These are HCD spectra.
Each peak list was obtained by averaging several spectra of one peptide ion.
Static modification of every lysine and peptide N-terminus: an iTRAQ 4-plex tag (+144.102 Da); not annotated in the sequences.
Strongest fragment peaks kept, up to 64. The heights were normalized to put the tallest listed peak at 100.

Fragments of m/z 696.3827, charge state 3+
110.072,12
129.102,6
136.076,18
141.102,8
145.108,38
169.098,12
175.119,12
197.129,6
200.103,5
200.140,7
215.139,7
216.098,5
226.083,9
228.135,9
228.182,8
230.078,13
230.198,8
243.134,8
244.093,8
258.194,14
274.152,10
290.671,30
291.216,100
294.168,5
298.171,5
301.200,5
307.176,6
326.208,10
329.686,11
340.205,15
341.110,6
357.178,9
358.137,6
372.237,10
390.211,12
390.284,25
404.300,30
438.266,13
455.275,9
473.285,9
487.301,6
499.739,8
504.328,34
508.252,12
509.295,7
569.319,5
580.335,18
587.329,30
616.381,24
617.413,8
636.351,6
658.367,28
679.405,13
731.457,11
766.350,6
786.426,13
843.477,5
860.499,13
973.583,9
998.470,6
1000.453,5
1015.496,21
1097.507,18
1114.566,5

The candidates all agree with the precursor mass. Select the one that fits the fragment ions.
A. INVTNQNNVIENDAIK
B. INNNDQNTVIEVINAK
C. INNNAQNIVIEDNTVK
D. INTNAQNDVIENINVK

INTNAQNDVIENINVK, candidate D. Per candidate, the matched b and y ions number 5 for A, 3 for B, 4 for C and 15 for D.

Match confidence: high, 99%
Annotation:
291.216 → y1
145.108 → cleaved tag
504.328 → y3
587.329 → b4
658.367 → b5
390.284 → y2
1015.496 → b8
258.194 → b1
786.426 → b6
860.499 → y6
230.078 → internal ND
731.457 → y5
372.237 → b2
973.583 → y7
473.285 → b3
226.083 → internal EN-H2O
228.135 → internal NI
357.178 → internal IEN
455.275 → b3-H2O
230.198 → a1
243.134 → internal IE
617.413 → y4
244.093 → internal EN
215.139 → internal IE-CO
200.140 → internal NI-CO
998.470 → b8-NH3
358.137 → internal QND
1114.566 → b9
569.319 → b4-H2O
843.477 → y6-NH3
216.098 → internal NT
200.103 → internal AQ